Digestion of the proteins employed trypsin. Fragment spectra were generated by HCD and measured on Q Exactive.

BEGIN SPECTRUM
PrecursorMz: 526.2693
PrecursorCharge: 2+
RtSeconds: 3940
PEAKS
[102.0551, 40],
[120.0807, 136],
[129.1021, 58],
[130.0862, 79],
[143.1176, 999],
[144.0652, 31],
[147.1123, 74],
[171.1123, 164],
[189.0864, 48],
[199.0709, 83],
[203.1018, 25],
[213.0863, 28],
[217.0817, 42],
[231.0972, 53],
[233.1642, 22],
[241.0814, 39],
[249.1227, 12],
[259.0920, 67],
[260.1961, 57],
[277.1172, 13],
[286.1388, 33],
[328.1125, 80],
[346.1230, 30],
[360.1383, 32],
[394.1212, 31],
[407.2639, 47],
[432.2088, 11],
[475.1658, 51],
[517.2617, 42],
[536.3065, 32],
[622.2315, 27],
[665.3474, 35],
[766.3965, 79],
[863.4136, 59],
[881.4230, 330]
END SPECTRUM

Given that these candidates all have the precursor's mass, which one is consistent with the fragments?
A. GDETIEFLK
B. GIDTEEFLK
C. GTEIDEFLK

(B)
Tally of matched b and y ions: 4 for A, 9 for B and 4 for C.

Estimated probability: 0.99
Peaks accounted for: [(102.0551, "imm(E)"), (120.0807, "imm(F)"), (129.1021, "y1-H2O"), (130.0862, "y1-NH3"), (143.1176, "a2"), (147.1123, "y1"), (171.1123, "b2"), (189.0864, "int. DT-CO"), (199.0709, "int. DT-H2O"), (203.1018, "int. TE-CO"), (213.0863, "int. TE-H2O"), (217.0817, "int. DT"), (231.0972, "int. TE"), (241.0814, "int. EE-H2O"), (249.1227, "int. EF-CO"), (259.0920, "int. EE"), (260.1961, "y2"), (277.1172, "int. EF"), (286.1388, "b3"), (328.1125, "int. DTE-H2O"), (346.1230, "int. DTE"), (360.1383, "int. TEE"), (407.2639, "y3"), (432.2088, "y7-H2O^2"), (475.1658, "int. DTEE"), (517.2617, "precursor-H2O^2"), (536.3065, "y4"), (665.3474, "y5"), (766.3965, "y6"), (863.4136, "y7-H2O"), (881.4230, "y7")]